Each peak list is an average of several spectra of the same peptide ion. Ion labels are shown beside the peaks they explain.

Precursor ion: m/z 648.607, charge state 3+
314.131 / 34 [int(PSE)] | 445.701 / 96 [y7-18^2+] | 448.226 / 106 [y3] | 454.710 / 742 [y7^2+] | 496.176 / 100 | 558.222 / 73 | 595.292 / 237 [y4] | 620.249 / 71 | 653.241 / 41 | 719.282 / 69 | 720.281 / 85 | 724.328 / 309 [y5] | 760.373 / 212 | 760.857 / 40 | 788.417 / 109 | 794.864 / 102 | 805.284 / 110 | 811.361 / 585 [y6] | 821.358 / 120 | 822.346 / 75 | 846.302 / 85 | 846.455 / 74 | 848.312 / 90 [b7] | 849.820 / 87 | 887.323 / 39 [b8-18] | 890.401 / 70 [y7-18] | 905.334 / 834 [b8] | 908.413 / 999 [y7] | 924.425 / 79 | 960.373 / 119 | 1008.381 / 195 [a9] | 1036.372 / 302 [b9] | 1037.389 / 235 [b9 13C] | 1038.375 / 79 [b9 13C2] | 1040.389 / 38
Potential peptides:
1. SMEHYAEGMPSEFWSR - 0.99
Molecular formula: C85H118N22O27S2; Calculated monoisotopic mass: 1942.7978 Da; Explained intensity: 75%; Residues whose order the peaks leave open: S1-E7, W14-R16

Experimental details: The biological source of the sample is Zea mays. Precursors were fragmented using CID.